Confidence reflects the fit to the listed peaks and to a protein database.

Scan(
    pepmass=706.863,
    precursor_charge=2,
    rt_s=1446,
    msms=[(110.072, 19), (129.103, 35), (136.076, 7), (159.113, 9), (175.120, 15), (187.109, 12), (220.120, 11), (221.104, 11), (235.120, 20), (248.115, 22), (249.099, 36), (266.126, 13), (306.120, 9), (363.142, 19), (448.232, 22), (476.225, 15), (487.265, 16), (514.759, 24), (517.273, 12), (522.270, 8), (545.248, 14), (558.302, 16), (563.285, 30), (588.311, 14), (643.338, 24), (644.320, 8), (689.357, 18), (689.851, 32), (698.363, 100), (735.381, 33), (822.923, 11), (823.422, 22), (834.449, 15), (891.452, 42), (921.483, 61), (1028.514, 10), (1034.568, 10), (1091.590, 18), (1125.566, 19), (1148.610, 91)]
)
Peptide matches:
1. SVTPHWFAPGTGR (0.99)
Calculated monoisotopic mass: 1411.6997 Da; Explained intensity: 24%; Backbone bonds with an ion: 7 of 12; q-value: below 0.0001; Source protein: Transporter, putative (DVU_0766, Q72E13); Position in protein: 95-107; Observed mass: 1411.711 Da; Order taken from the database: S1-V2, W6-F7, P9-G12
Labelled peaks: 110.072 = imm H, 159.113 = a2, 175.120 = y1, 187.109 = b2, 487.265 = y5, 514.759 = y9(2+), 522.270 = b5, 558.302 = y6, 563.285 = y10(2+), 891.452 = y8, 1028.514 = y9, 1125.566 = y10

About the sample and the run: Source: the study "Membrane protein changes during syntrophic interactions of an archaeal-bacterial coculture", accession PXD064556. The study covers Nitratidesulfovibrio vulgaris str. Hildenborough and Methanococcus maripaludis S2. Sample details: material: whole cells; medium: CCMA medium, anaerobic, 37 °C; time: stationary phase. For digestion, trypsin was used. Fragment spectra were generated by HCD and measured on Orbitrap Exploris 480.